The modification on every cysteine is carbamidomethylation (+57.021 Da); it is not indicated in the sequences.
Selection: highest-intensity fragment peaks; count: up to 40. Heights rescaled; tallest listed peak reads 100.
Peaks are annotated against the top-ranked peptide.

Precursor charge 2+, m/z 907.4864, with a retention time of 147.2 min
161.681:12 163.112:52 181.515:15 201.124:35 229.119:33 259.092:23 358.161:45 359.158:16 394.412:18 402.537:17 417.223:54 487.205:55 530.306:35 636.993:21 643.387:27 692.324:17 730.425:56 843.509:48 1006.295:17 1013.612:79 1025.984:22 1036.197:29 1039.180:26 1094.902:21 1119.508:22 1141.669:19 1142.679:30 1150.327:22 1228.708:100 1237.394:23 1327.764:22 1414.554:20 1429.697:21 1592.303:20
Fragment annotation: y(4) 417.223, y(5) +L 530.306, y(6) +L 643.387, y(7) +S 730.425, y(8) +L 843.509, y(10) +GL 1013.612, y(11) +Q 1141.669, y(12) +S 1228.708, y(13) +V 1327.764, b(2) +DI 229.119, b(3) +E 358.161, b(4) +E 487.205, a(2) 201.124, internal EE 259.092
Top candidate: DIEEVSQGLLSLLGANR
Assignment confidence: 99%
Modified residues: none
Precursor error: +0.1 ppm
Share of listed intensity explained: 59%
Cleavages seen: 11 of 16
From protein: Kinetochore protein Spc24 (SPC24, Q8NBT2)
Position in protein: 6-22
Protein's organism: Homo sapiens
Precursor neutral mass: 1812.958 Da

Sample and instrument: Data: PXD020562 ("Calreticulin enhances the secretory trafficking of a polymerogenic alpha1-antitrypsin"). The specimen is from Homo sapiens. Recorded for this sample: strain: Huh7.5; material: hepatoma cells; treatment: transfected with eYFP-ATZ; extract: GFP-Trap pull-down of eYFP-ATZ. Proteolysis was carried out with trypsin. Fragmented using HCD.